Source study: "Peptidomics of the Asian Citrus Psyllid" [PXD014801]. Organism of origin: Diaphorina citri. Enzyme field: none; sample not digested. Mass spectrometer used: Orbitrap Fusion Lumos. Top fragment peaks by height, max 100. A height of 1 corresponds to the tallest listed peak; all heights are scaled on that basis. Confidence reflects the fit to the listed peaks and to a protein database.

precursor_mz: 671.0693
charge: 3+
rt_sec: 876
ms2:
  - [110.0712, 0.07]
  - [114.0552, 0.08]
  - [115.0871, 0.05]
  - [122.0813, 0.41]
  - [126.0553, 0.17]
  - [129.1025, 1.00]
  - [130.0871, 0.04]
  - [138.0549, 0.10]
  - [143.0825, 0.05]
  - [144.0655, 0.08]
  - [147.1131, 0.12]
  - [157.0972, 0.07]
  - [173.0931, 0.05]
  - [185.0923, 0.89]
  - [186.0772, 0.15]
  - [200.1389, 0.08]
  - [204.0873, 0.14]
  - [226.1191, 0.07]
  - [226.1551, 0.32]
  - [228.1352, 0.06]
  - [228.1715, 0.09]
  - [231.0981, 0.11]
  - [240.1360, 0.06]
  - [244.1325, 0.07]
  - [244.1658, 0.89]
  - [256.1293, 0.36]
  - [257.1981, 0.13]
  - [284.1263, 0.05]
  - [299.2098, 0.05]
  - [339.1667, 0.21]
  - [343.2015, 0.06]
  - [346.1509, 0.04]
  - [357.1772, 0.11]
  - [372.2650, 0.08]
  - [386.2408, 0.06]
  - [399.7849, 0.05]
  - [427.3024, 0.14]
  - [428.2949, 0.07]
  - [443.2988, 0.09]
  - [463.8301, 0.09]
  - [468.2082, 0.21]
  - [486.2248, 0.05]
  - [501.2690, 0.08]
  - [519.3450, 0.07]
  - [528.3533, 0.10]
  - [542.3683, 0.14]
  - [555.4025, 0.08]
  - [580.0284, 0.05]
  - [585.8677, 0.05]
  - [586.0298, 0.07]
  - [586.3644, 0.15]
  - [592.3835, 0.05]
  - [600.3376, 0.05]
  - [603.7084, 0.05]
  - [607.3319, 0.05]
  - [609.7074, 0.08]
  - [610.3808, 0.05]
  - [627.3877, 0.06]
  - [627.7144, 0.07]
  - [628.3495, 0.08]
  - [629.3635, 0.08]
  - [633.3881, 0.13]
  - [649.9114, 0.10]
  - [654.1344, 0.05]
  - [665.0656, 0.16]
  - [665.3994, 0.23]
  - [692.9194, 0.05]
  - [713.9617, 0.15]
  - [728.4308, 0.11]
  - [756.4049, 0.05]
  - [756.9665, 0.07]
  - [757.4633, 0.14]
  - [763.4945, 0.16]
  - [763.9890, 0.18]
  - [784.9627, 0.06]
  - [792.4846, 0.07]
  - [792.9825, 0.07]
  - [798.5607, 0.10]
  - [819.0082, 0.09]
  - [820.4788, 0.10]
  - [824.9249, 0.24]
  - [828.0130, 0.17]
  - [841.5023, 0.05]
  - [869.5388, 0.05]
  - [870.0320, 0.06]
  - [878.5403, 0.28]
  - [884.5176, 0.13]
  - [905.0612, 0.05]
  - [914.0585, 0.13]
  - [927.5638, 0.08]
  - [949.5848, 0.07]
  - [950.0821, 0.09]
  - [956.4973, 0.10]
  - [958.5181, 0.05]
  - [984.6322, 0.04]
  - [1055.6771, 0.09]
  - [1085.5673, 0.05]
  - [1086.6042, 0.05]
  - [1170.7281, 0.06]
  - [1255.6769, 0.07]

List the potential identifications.
[Acetyl]-AAATEVKKDEKKKVAKPK
ID confidence: 0.99
Not ruled out: none close

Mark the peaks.
y1 at 147.1131; y2 at 244.1658; y3 at 372.2650; y4 at 443.2988; y5 at 542.3683; y7 at 798.5607; y7++ at 399.7849; y8++ at 463.8301; y9 at 1055.6771; y9++ at 528.3533; y10 at 1170.7281; y10++ at 585.8677; y11++ at 649.9114; y12++ at 713.9617; y13++ at 763.4945; y14++ at 828.0130; y15++ at 878.5403; y15+++ at 586.0298; y16++ at 914.0585; y16+++ at 609.7074; y17++ at 949.5848; y17+++ at 633.3881; b1 at 114.0552; b2 at 185.0923; b3 at 256.1293; b4 at 357.1772; b5 at 486.2248; b9 at 956.4973; b10 at 1085.5673; b11++ at 607.3319; b14++ at 784.9627; b15++ at 820.4788; b16++ at 884.5176; y1-H2O at 129.1025; y1-NH3 at 130.0871; y2-H2O at 226.1551; y9-H2O++ at 519.3450; y14-H2O++ at 819.0082; y15-H2O++ at 869.5388; y15-NH3++ at 870.0320; y16-H2O++ at 905.0612; b4-H2O at 339.1667; b5-H2O at 468.2082; a2 at 157.0972; a3 at 228.1352; parent-H2O+++ at 665.0656; parent-NH3+++ at 665.3994; AA-CO internal at 115.0871; AA internal at 143.0825; AT internal at 173.0931; AK internal at 200.1389; VK internal at 228.1715; TE internal at 231.0981; KK internal at 257.1981; KVA internal at 299.2098; EKK internal at 386.2408; KKVA internal at 427.3024; KKDE internal at 501.2690; y15+++ isotope at 586.3644; y17++ isotope at 950.0821